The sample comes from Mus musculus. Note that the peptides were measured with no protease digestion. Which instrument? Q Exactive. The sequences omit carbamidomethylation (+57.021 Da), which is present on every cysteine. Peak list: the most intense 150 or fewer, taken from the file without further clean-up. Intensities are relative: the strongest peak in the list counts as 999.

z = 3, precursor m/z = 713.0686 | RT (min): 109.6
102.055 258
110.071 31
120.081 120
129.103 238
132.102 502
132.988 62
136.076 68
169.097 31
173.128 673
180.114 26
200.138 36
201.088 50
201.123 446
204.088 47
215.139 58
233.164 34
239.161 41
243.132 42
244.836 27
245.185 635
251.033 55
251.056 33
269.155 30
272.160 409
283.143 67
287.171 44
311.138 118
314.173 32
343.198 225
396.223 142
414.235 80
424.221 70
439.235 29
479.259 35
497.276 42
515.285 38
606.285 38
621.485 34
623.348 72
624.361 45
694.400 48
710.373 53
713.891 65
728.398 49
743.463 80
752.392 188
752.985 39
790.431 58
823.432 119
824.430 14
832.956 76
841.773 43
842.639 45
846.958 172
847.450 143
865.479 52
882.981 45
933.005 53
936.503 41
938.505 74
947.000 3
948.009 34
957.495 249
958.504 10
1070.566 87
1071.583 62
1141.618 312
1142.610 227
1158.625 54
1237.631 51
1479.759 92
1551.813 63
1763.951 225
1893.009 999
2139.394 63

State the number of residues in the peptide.
Peptide length = 20 residues.

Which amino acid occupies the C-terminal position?
Leucine or isoleucine, symbol L/I.

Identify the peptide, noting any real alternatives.
SLAAATGKQELAKYFLAELL (prob. 0.99)

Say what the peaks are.
102.055 (immonium E); 120.081 (immonium F); 132.102 (y(1)); 136.076 (immonium Y); 173.128 (a(2)); 200.138 (int(AK)); 201.088 (int(AE)); 201.123 (b(2)); 215.139 (int(EL-CO)); 243.132 (int(EL)); 245.185 (y(2)); 272.160 (b(3)); 283.143 (int(YF-CO)); 287.171 (int(TGK)); 311.138 (int(YF)); 314.173 (int(ELA)); 343.198 (b(4)); 396.223 (b(5)-H2O); 414.235 (b(5)); 424.221 (int(YFL)); 439.235 (int(KYF)); 479.259 (b(10)++); 497.276 (b(6)-H2O); 515.285 (b(6)); 790.431 (b(15)++); 846.958 (b(16)++); 938.505 (b(18)-NH3++); 947.000 (b(18)++); 957.495 (b(10)); 958.504 (b(10) isotope); 1141.618 (b(12)); 1763.951 (b(17)); 1893.009 (b(18))

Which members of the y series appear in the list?
y1 and y2.

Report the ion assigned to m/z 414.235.
m/z 414.235 = b(5); the first 5 residues (SLAAA), charge 1+.

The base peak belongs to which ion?
It is b(18) at m/z 1893.009: the first 18 residues (SLAAATGKQELAKYFLAE), charge 1+.

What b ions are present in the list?
b2, b3, b4, b5, b6, b10, b12, b15, b16, b17 and b18.